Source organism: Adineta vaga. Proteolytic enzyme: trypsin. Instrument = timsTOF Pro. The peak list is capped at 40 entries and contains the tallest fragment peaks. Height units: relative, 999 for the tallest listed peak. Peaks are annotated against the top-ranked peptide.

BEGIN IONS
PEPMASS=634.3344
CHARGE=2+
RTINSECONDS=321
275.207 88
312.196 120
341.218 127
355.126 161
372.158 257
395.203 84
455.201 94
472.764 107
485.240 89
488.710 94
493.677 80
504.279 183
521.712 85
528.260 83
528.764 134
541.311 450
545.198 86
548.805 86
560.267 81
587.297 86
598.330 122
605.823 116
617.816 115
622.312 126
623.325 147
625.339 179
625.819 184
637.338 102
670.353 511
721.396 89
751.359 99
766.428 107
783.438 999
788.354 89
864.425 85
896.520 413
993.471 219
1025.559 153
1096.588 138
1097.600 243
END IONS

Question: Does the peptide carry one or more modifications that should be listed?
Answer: None to report.

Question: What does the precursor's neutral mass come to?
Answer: (m/z − 1.00728) × 2 = 1266.654 Da.

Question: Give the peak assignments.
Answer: 275.21 = y2, 541.31 = y4, 670.35 = y5, 783.44 = y6, 896.52 = y7, 1025.56 = y8, 1096.59 = y9, 548.81 = y9 2+, 605.82 = y10 2+, 372.16 = b4, 485.24 = b5, 598.33 = b6, 864.43 = b8, 993.47 = b9, 504.28 = y8-H2O 2+, 355.13 = b4-NH3, 625.34 = precursor-H2O 2+, 625.82 = precursor-NH3 2+, 395.20 = internal HEK

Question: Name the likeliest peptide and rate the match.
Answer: {"GNAEILEHEKK": "99%"}

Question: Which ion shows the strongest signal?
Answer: That peak, m/z 783.438, is y6: the last 6 residues (LEHEKK), charge 1+.

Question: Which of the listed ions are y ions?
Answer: y2, y4, y5, y6, y7, y8, y9 and y10.